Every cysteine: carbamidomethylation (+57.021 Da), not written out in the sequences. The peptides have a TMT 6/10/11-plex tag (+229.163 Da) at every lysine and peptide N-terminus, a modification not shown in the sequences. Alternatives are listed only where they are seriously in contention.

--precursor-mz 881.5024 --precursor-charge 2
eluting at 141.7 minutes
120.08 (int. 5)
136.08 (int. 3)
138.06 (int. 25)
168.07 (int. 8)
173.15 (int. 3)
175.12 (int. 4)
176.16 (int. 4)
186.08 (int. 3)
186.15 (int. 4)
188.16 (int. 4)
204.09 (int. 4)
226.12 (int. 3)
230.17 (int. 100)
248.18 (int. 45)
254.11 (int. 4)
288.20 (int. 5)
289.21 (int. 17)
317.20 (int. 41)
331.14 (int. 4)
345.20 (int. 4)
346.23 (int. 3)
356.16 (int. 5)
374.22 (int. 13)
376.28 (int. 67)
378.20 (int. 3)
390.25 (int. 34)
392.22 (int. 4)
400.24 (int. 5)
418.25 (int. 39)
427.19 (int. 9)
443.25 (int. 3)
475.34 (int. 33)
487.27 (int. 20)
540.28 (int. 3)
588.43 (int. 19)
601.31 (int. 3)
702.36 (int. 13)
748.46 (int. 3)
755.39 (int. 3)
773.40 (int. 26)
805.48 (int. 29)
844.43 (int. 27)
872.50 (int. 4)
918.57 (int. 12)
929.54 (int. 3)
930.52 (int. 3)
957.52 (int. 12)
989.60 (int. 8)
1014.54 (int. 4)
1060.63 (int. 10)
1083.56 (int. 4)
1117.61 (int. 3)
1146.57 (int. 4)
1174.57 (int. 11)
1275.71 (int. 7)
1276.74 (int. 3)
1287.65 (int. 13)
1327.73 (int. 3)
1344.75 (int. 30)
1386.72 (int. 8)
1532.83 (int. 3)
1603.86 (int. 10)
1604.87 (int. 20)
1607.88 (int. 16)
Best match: STS[Dehydrated]GGTAALGCLVK
Probability correct: 85%
Modifications: dehydration on S3 | Elemental formula: C70[13C]8H134N18[15N]2O23S | Precursor error: +2.4 ppm | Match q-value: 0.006 | Stretches of unproven order: none
Fragment assignments: y1 376.28 | y2 475.34 | y3 588.43 | y4 748.46 | y5 805.48 | y6 918.57 | y7 989.60 | y8 1060.63 | y12 1344.75 | b1 317.20 | b2 418.25 | b3 487.27 | b5 601.31 | b6 702.36 | b7 773.40 | b8 844.43 | b9 957.52 | b10 1014.54 | b11 1174.57 | b12 1287.65 | b13 1386.72 | y12-NH3 1327.73 | b2-H2O 400.24 | b7-H2O 755.39 | a1 289.21 | a2 390.25 | a11 1146.57 | precursor-H2O++ 872.50 | LGC internal 331.14 | cleaved tag 230.17

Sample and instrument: Sample source (organism): Homo sapiens. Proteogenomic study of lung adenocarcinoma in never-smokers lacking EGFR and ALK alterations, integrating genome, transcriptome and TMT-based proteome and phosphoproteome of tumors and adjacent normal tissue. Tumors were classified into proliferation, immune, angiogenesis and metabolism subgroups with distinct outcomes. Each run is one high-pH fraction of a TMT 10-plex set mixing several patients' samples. Experimental condition: material: lung tissue; clinical group: never-smoker lung adenocarcinoma without EGFR or ALK alteration; extract: tryptic peptides, high-pH reversed-phase fraction, global proteome; fraction: 1. Proteins were cut into peptides with trypsin. Instrument: Q Exactive, HCD.